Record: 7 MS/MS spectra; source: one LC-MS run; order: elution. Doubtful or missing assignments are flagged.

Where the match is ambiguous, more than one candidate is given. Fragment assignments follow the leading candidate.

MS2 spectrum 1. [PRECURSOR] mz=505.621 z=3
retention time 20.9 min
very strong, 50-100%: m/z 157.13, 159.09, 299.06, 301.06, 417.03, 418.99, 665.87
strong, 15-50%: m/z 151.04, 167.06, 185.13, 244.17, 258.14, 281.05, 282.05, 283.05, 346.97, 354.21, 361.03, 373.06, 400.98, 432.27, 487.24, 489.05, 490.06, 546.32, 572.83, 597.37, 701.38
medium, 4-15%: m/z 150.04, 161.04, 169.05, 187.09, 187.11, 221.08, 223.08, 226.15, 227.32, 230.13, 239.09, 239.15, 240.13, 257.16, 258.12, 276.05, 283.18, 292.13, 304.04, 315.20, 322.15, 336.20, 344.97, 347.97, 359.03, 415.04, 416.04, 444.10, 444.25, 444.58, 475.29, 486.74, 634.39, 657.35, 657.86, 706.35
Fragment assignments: 244.17 y2 +PK | 315.20 y3 +A | 597.37 y6 +PGK | 572.83 y10++ | 665.87 y11++ +W | 444.25 y11+++ | 701.38 y12++ +A | 185.13 b2 +LA | 226.15 y2-H2O | 657.35 y11-NH3++ | 157.13 a2 | 257.16 int. GKA | 283.18 int. KPG | 354.21 int. QKP | 159.09 immonium W | 444.58 y11+++ isotope | 657.86 y11-NH3++ isotope
Sequence: LAWYQQKPGKAPK, 0.99

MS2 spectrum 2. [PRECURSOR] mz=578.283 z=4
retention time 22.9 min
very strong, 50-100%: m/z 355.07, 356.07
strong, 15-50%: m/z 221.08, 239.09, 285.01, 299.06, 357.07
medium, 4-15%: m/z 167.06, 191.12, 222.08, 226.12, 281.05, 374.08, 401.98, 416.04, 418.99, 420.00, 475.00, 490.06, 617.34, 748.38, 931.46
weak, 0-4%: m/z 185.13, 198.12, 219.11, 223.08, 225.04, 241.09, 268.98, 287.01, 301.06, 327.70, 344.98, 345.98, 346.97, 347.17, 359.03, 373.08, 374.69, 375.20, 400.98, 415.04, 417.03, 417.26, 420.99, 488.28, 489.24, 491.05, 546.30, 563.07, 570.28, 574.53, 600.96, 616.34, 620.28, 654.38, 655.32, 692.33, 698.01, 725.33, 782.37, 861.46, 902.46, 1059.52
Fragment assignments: 417.26 y3 +NRK | 546.30 y4 +E | 617.34 y5 +A | 748.38 y6 +M | 374.69 y6++ | 861.46 y7 +I | 600.96 y15+++ | 655.32 y16+++ +Y | 698.01 y17+++ +Q | 219.11 b2 +AF | 347.17 b3 +Q | 725.33 b12++ | 191.12 a2
Sequence: AFQYHSKEQQCVIMAENRK, 0.90

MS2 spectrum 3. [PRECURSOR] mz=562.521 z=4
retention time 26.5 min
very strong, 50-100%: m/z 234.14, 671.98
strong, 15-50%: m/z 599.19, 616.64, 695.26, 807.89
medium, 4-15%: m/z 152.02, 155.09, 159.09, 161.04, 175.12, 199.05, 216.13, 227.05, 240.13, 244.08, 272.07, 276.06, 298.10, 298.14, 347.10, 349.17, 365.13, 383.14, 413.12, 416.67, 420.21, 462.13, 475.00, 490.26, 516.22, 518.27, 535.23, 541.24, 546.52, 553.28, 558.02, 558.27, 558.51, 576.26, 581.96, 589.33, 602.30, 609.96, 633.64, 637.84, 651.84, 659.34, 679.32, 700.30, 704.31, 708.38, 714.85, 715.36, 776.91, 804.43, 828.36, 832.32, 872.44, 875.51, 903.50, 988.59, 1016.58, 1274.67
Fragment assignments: 234.14 y2 +SK | 349.17 y3 +D | 420.21 y4 +A | 535.23 y5 +D | 695.26 y6 +C[+57.0215] | 832.32 y7 +H | 416.67 y7++ | 616.64 y17+++ | 659.34 y18+++ +K | 272.07 b2 +C[+57.0215]Q[-17.0265] | 602.30 b11++ | 651.84 b12++ +V | 708.38 b13++ +I | 776.91 b14++ +H | 518.27 b14+++ | 609.96 b16+++ +C[+57.0215]D | 633.64 b17+++ +A | 671.98 b18+++ +D | 216.13 y2-H2O | 383.14 b3-NH3 | 244.08 a2 | 558.02 precursor-H2O++++ | 558.27 precursor-NH3++++ | 240.13 int. Q[-17.0265]K | 276.06 int. C[+57.0215]D | 298.10 int. HC[+57.0215] | 347.10 int. C[+57.0215]DA | 413.12 int. HC[+57.0215]D | 462.13 int. C[+57.0215]DAD | 558.51 precursor-NH3++++ isotope
Sequence: C[+57.0215]Q[-17.0265]KGFVLRGSSVIHC[+57.0215]DADSK, 0.85

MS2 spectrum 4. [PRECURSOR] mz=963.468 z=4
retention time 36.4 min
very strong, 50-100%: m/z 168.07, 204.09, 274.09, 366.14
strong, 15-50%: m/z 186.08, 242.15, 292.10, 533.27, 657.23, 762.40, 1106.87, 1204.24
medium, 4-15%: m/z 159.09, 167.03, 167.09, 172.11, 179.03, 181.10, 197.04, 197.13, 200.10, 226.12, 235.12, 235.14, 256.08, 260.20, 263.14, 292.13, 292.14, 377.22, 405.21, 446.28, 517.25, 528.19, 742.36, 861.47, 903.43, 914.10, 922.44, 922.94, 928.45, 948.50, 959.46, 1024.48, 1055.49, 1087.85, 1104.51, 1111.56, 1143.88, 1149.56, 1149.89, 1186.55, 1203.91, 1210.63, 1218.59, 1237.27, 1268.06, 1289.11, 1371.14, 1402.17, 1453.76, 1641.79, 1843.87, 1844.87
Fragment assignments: 260.20 y2 +LK | 446.28 y3 +W | 762.40 y6 +GMQ | 861.47 y7 +V | 948.50 y8 +S | 1111.56 y9 +Y | 1210.63 y10 +V | 1453.76 y13 +SGV | 1289.11 y23++ | 1106.87 y29+++ | 1149.56 y30+++ +Q | 1203.91 y31+++ +Y | 242.15 b3 +AAV | 405.21 b4 +Y | 533.27 b5 +Q | 914.10 b25+++ | 1024.48 y18-H2O++ | 1843.87 b33-H2O++ | 377.22 a4 | 517.25 int. PQPH[+57.0215] | 742.36 int. PQPH[+57.0215]PQ | 159.09 immonium W | 1149.89 y30+++ isotope | 1204.24 y31+++ isotope
Sequence: AAVYQPQPH[+57.0215]PQPPPYGHC[+57.0215]VTDSGVVYSVGMQWLK, 0.30; AAVYQPQPHPQPPPYGH[+57.0215]C[+57.0215]VTDSGVVYSVGMQWLK, 0.05
The doubt is over which residue is modified.

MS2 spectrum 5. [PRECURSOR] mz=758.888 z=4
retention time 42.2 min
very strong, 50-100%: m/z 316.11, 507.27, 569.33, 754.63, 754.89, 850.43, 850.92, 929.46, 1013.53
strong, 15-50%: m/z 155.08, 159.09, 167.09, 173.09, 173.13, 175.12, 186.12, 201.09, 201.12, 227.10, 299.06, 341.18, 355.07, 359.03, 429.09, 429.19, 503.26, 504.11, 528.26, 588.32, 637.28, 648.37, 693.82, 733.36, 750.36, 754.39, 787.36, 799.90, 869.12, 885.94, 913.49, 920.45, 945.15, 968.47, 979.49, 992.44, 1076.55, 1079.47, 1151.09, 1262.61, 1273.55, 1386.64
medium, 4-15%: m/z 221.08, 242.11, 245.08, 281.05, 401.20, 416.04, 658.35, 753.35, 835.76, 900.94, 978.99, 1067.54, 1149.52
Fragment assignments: 175.12 y1 +R | 503.26 y4 +QAE | 733.36 y6 +MV | 992.44 y9 +GSD | 1079.47 y10 +S | 1273.55 y11 +H[+57.0215] | 637.28 y11++ | 1386.64 y12 +L | 693.82 y12++ | 750.36 y13++ +I | 799.90 y14++ +V | 850.43 y15++ +T | 885.94 y16++ +A | 929.46 y17++ +S | 978.99 y18++ +V | 835.76 y23+++ | 201.09 b2 +AE | 316.11 b3 +D | 429.19 b4 +L | 528.26 b5 +V | 913.49 b9 | 1076.55 b10 +Y | 588.32 b11++ +V | 920.45 y17-H2O++ | 658.35 b13-H2O++ | 173.09 a2 | 401.20 a4 | 754.39 precursor-H2O++++ | 754.63 precursor-NH3++++ | 173.13 int. SL-CO | 186.12 int. GK | 201.12 int. SL | 245.08 int. ED | 754.89 precursor-NH3++++ isotope | 850.92 y15++ isotope | 979.49 y18++ isotope
Sequence: AEDLVGKSLYVSATVILH[+57.0215]SGSDMVQAER, 0.90

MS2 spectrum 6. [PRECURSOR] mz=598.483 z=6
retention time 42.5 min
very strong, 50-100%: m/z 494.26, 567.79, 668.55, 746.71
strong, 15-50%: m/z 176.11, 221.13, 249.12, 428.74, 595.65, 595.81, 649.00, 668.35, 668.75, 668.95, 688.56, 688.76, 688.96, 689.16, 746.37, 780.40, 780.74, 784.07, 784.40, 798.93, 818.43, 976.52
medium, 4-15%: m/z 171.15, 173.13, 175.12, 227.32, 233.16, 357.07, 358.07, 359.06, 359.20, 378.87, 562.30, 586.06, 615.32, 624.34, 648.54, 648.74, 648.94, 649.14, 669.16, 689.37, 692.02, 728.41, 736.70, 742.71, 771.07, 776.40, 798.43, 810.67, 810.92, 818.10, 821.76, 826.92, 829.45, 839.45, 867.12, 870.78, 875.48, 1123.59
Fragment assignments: 175.12 y1 +R | 359.20 y3 +PS | 428.74 y8++ | 494.26 y9++ +M | 567.79 y10++ +F | 378.87 y10+++ | 624.34 y11++ +L | 649.00 y17+++ | 692.02 y18+++ +E | 746.37 y19+++ +Y | 784.07 y20+++ +I | 821.76 y21+++ +L | 870.78 y22+++ +F | 249.12 b2 +FT | 976.52 b8 | 1123.59 b9 +F | 562.30 b9++ | 742.71 b18+++ | 780.40 b19+++ +L | 818.10 b20+++ +L | 867.12 b21+++ +F | 839.45 y8-NH3 | 221.13 a2 | 595.65 precursor-NH3^6 | 595.81 precursor-NH3^6 isotope | 746.71 y19+++ isotope | 780.74 b19+++ isotope | 784.40 y20+++ isotope | 818.43 b20+++ isotope
Sequence: FTVDRPFLFLIYEHRTSCLLFMGRVANPSR, 0.90

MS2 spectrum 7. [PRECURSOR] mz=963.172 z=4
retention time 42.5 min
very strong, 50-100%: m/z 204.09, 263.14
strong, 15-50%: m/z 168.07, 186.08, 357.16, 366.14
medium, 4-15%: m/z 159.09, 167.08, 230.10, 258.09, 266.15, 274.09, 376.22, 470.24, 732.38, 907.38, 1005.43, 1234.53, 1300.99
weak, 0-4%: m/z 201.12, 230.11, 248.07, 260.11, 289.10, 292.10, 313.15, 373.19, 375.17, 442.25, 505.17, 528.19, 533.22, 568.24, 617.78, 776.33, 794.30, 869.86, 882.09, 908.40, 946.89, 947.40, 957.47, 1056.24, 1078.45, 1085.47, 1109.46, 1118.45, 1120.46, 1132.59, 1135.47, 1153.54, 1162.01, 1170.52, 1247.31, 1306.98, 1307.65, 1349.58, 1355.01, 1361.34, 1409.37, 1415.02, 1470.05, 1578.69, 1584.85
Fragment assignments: 263.14 y2 +PF | 376.22 y3 +L | 732.38 y6 +PC[+57.0215]V | 260.11 b2 +QM | 373.19 b3 +L | 533.22 b4 +C[+57.0215] | 794.30 b6 +TC[+57.0215] | 907.38 b7 +L | 1078.45 b9 +GN | 1135.47 b10 +G | 1234.53 b11 +V | 1118.45 b10-NH3 | 357.16 int. PC[+57.0215]V | 375.17 int. LC[+57.0215]T | 470.24 int. PC[+57.0215]VL | 505.17 int. SC[+57.0215]QE
Sequence: QMLC[+57.0215]TC[+57.0215]LGNGVSC[+57.0215]QETAVTQTYGGNSNGEPC[+57.0215]VLPF, 0.90

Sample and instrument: Protease for the digest: trypsin. The spectra were recorded with HCD fragmentation.